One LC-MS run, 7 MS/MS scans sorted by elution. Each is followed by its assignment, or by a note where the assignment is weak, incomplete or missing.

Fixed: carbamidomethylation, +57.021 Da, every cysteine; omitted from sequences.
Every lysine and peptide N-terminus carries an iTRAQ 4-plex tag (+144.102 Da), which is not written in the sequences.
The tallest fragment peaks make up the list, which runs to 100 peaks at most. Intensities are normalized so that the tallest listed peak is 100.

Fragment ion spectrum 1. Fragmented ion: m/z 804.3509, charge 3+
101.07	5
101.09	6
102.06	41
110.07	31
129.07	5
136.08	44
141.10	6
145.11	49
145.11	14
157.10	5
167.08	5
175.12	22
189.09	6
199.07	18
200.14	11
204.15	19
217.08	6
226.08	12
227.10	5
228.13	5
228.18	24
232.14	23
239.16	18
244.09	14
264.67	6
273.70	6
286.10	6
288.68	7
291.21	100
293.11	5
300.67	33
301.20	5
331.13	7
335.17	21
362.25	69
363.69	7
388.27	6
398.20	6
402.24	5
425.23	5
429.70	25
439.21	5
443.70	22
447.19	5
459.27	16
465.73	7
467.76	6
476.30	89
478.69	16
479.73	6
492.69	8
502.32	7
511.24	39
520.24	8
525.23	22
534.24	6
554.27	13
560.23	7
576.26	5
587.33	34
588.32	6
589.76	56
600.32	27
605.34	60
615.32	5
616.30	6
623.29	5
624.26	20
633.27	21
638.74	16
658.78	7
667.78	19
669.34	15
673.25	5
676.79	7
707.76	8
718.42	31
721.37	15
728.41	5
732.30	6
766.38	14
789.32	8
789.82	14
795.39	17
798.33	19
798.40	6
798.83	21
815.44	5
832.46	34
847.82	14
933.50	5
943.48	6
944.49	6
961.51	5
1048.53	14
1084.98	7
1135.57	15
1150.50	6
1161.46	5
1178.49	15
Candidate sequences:
#1 SPRDS(ph)GCYESSENLENAK [confident]
Mass error: -1.8 ppm | Share of listed intensity explained: 66% | Taxon: Mus musculus
Fragment ions:
immonium E	102.06
immonium Y	136.08
cleaved tag	145.11
int. ES-28	189.09
int. ES-18	199.07
int. NL-28	200.14
a(1)	204.15
int. ES	217.08
int. EN-18	226.08
int. NL	228.13
b(1)	232.14
int. EN	244.09
y(1)	291.21
int. YE	293.11
b(4)^2	300.67
a(2)	301.20
int. SEN	331.13
b(5)-98^2	335.17
y(2)	362.25
b(6)-98^2	363.69
b(7)-98^2	443.70
y(3)-17	459.27
y(3)	476.30
b(7)^2	492.69
b(8)-98^2	525.23
y(4)-18	587.33
y(4)-17	588.32
b(9)-98^2	589.76
b(4)	600.32
y(4)	605.34
b(10)-98^2	633.27
b(9)^2	638.74
b(5)-98	669.34
b(10)-18^2	673.25
b(11)-98^2	676.79
y(5)	718.42
b(13)-98^2	798.33
b(13)-98^2+i	798.83
y(6)-17	815.44
y(6)	832.46
y(7)-17	944.49
y(7)	961.51
y(8)	1048.53
y(9)	1135.57
b(9)-98	1178.49

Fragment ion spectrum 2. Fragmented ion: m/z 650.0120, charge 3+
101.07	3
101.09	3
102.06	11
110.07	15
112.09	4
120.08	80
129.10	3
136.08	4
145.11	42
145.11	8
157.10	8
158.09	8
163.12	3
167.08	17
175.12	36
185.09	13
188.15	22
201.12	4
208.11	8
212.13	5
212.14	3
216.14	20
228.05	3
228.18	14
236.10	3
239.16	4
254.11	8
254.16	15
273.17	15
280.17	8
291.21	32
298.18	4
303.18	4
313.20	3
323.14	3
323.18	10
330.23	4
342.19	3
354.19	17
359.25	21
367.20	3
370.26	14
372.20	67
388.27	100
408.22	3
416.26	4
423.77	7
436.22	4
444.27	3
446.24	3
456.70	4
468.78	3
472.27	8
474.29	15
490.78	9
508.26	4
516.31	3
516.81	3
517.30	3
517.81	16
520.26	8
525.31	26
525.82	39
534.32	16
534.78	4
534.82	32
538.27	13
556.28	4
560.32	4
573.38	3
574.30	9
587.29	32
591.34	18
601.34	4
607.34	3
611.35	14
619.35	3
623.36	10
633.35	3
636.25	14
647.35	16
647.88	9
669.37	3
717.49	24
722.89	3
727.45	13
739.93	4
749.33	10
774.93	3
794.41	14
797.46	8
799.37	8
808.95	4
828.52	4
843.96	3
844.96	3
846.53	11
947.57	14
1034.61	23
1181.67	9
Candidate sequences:
#1 ASS(ph)PSLFSTEGKPK [confident]
Mass error: +3.2 ppm | Share of listed intensity explained: 54% | Taxon: Mus musculus
Fragment ions:
immonium E	102.06
immonium F	120.08
cleaved tag	145.11
int. PS-28	157.10
int. PS-18	167.08
int. PS	185.09
a(1)	188.15
int. SL	201.12
b(1)	216.14
int. PSL-18	280.17
y(1)	291.21
int. PSL	298.18
b(2)	303.18
int. GK	330.23
y(4)^2	359.25
y(2)-18	370.26
b(3)-98	372.20
y(2)	388.27
y(5)^2	423.77
y(6)^2	474.29
y(7)^2	517.81
b(5)-98	556.28
int. TEGK	560.32
y(8)^2	591.34
b(5)-18	636.25
y(9)^2	647.88
b(6)-98	669.37
y(4)	717.49
y(11)^2	739.93
b(6)-18	749.33
y(5)-18	828.52
y(5)	846.53
y(6)	947.57
y(7)	1034.61
y(8)	1181.67

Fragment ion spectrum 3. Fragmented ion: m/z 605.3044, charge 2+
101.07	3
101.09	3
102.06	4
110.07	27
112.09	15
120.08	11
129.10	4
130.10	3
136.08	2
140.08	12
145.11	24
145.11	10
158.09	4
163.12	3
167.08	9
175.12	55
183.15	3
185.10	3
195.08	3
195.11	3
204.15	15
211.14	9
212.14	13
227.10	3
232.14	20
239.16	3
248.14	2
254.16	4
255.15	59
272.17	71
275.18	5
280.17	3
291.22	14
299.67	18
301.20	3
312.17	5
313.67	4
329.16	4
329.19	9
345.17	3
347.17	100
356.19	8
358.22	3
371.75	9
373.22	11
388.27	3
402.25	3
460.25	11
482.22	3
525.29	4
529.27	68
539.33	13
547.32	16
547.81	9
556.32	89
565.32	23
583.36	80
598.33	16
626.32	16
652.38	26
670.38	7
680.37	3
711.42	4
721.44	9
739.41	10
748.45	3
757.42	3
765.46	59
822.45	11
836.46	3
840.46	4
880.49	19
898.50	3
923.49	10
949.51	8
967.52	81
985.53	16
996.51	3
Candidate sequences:
#1 SDIS(ph)PLTPR [confident]
Mass error: +1.5 ppm | Share of listed intensity explained: 63% | Taxon: Mus musculus
Fragment ions:
immonium R-17	112.09
cleaved tag	145.11
y(1)-17	158.09
y(1)	175.12
int. PL-28	183.15
a(1)	204.15
int. PL	211.14
b(1)	232.14
y(2)-18	254.16
y(2)-17	255.15
y(2)	272.17
b(2)-18	329.16
b(2)	347.17
y(3)-17	356.19
y(3)	373.22
b(3)	460.25
b(4)-98	529.27
prec-98^2	556.32
y(5)	583.36
b(5)-98	626.32
y(6)-98	652.38
b(6)-98	739.41
y(7)-98	765.46
b(7)-98	840.46
y(8)-98	880.49

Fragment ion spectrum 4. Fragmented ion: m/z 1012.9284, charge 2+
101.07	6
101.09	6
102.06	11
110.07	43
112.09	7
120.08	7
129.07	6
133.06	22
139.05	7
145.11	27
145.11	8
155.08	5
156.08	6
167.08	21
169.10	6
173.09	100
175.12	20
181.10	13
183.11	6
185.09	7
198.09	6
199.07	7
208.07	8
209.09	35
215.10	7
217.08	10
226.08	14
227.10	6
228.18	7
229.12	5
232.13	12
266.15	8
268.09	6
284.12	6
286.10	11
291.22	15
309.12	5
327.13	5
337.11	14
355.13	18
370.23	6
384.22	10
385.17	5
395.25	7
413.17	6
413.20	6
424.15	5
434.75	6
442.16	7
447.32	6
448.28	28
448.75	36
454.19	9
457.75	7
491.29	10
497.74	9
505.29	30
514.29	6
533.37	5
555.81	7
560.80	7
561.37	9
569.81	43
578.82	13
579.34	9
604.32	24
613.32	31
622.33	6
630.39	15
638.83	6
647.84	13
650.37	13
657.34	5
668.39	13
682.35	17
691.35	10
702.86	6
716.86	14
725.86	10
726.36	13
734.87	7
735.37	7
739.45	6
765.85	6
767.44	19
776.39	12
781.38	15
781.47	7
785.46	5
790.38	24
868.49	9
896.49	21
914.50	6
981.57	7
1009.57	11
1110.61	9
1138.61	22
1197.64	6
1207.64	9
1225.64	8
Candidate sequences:
#1 FRIS(ph)HELESSSS(ph)EVN [tentative]
#2 FRIS(ph)HELESSS(ph)SEVN [doubtful]
#3 FRIS(ph)HELESS(ph)SSEVN [doubtful]
The doubt is over which residue is modified.
Taxon: Mus musculus
Fragment ions under the best match:
immonium E	102.06
immonium H	110.07
immonium R-17	112.09
immonium F	120.08
y(1)	133.06
cleaved tag	145.11
y(2)-17	215.10
y(2)	232.13
b(2)	448.28
b(7)-98^2	505.29
a(3)	533.37
b(3)	561.37
b(8)-98^2	569.81
b(9)-98^2	613.32
b(4)-98	630.39
b(5)-98	767.44
b(6)-98	896.49
b(7)-98	1009.57
b(8)-98	1138.61
b(9)-98	1225.64

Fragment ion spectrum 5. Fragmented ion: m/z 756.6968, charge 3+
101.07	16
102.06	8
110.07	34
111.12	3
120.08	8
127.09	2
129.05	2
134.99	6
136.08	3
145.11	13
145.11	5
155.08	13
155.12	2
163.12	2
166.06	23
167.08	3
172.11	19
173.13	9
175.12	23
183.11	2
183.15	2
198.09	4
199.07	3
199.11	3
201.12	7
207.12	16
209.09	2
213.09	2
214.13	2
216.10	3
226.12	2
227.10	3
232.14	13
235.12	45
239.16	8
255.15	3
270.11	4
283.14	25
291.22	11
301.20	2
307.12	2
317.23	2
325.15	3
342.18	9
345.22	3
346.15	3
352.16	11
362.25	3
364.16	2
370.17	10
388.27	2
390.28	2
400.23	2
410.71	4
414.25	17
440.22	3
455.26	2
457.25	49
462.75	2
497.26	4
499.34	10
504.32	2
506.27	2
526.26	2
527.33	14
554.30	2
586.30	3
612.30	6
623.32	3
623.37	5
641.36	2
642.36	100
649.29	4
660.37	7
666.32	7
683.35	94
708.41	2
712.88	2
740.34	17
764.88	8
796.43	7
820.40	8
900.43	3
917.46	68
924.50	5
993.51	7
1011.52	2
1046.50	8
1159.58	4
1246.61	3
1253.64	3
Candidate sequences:
#1 SLS(ph)LDPGQSLEPHPEGPQR [confident]
Mass error: -0.9 ppm | Share of listed intensity explained: 79% | Taxon: Mus musculus
Fragment ions:
immonium Q	101.07
immonium E	102.06
immonium H	110.07
int. PG-28	127.09
cleaved tag	145.11
int. PG	155.08
int. SL-28	173.13
y(1)	175.12
int. SL-18	183.11
int. QS-18	198.09
int. EP-28	199.11
int. SL	201.12
int. PH-28	207.12
int. EP-18	209.09
int. DP	213.09
int. QS	216.10
int. PQ	226.12
int. EP	227.10
b(1)	232.14
int. PH	235.12
int. DPG	270.11
int. PGQ	283.14
a(2)	317.23
y(6)^2	342.18
b(2)	345.22
int. EPH-18	346.15
int. EPH	364.16
int. PGQS	370.17
y(3)	400.23
y(7)^2	410.71
b(3)-98	414.25
y(4)-17	440.22
y(4)	457.25
b(4)-98	527.33
y(5)	586.30
int. PGQSLE	612.30
b(5)-98	642.36
y(6)-17	666.32
y(6)	683.35
b(5)	740.34
y(14)^2	764.88
b(7)-98	796.43
y(7)	820.40
y(8)-17	900.43
y(8)	917.46
b(8)-98	924.50
b(9)-98	1011.52
y(9)	1046.50
y(10)	1159.58
y(11)	1246.61
b(11)-98	1253.64

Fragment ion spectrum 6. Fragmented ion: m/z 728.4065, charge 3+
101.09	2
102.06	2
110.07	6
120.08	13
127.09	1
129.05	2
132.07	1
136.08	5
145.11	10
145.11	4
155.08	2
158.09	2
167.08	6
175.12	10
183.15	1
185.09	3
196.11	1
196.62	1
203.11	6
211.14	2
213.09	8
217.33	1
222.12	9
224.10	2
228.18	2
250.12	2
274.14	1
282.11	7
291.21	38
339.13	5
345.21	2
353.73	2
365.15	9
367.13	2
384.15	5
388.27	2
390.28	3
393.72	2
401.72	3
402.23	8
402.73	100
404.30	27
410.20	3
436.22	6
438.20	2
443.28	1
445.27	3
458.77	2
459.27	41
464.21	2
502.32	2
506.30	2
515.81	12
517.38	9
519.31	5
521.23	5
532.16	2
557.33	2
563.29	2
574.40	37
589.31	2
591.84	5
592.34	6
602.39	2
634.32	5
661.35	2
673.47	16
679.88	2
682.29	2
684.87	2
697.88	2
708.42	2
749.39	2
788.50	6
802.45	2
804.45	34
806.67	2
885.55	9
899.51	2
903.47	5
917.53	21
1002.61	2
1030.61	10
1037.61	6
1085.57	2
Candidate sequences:
#1 AKNSDLLT(ph)SPDVGLLK [leaning]
#2 AKNSDLLTS(ph)PDVGLLK [doubtful]
The doubt is over which residue is modified.
Taxon: Mus musculus
Fragment ions under the best match:
cleaved tag	145.11
int. SP-18	167.08
int. SP	185.09
int. PD	213.09
y(1)	291.21
b(4)^2	345.21
b(5)-18^2	393.72
b(5)^2	402.73
y(2)	404.30
y(7)^2	443.28
b(6)^2	459.27
b(7)^2	515.81
y(3)	517.38
b(8)-98^2	557.33
y(4)	574.40
int. KNSD	589.31
b(3)	602.39
y(5)	673.47
y(6)	788.50
b(5)	804.45
y(7)	885.55
b(6)-18	899.51
b(6)	917.53
a(7)	1002.61
b(7)	1030.61

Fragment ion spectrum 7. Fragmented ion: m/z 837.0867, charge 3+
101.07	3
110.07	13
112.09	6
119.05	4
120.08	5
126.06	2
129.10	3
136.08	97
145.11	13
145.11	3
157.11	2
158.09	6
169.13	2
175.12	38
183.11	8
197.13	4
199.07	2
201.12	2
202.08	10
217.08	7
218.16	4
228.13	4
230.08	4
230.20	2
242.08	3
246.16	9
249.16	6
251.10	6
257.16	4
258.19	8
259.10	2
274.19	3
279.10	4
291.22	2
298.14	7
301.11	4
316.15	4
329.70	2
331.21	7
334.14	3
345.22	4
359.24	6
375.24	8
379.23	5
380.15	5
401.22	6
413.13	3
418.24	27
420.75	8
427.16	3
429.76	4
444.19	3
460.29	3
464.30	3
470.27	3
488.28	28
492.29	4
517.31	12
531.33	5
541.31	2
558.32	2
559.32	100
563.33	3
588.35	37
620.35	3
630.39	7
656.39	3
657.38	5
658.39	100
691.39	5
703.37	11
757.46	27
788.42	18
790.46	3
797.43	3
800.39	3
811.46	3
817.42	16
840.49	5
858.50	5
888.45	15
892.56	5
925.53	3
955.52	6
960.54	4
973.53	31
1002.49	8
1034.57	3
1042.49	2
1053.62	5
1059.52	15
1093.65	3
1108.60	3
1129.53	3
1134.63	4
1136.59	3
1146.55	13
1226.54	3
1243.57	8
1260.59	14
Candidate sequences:
#1 LTEAVVTDYLNSGNANDAVSGVR [fairly confident]
Mass error: -7.8 ppm | Share of listed intensity explained: 80% | Taxon: Mus musculus
Fragment ions:
immonium R-17	112.09
immonium Y	136.08
cleaved tag	145.11
y(1)-18	157.11
y(1)-17	158.09
y(1)	175.12
int. VT-18	183.11
int. TD-18	199.07
int. VT	201.12
int. NS	202.08
int. TD	217.08
int. LN	228.13
int. ND	230.08
a(1)	230.20
int. DY-28	251.10
y(2)-17	257.16
b(1)	258.19
int. NSG	259.10
y(2)	274.19
int. DY	279.10
int. VTD-18	298.14
int. AND	301.11
int. VTD	316.15
y(3)	331.21
b(2)	359.24
int. TDY	380.15
y(4)-17	401.22
y(4)	418.24
a(3)	460.29
b(3)-18	470.27
b(3)	488.28
y(5)	517.31
a(4)	531.33
b(4)-18	541.31
b(4)	559.32
y(6)	588.35
a(5)	630.39
b(5)	658.39
y(7)	703.37
b(6)	757.46
y(8)-17	800.39
y(8)	817.42
b(7)-18	840.49
b(7)	858.50
y(9)	888.45
b(8)-18	955.52
b(8)	973.53
y(10)	1002.49
y(11)-17	1042.49
y(11)	1059.52
a(9)	1108.60
y(12)-17	1129.53
b(9)	1136.59
y(12)	1146.55
y(13)-17	1243.57
y(13)	1260.59

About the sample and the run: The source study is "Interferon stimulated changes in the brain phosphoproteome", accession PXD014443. The sample was sourced from Mus musculus. Urea/thiourea lysis, reduction/alkylation, trypsin digestion, 4-plex iTRAQ labelling, phosphopeptide enrichment into single, multi and non-phosphorylated pools, offline HILIC fractionation (10 fractions), DDA on Q Exactive Plus. Recorded for this sample: material: primary astrocytes; extract: singly phosphorylated peptides; fraction: 2. Protease: trypsin.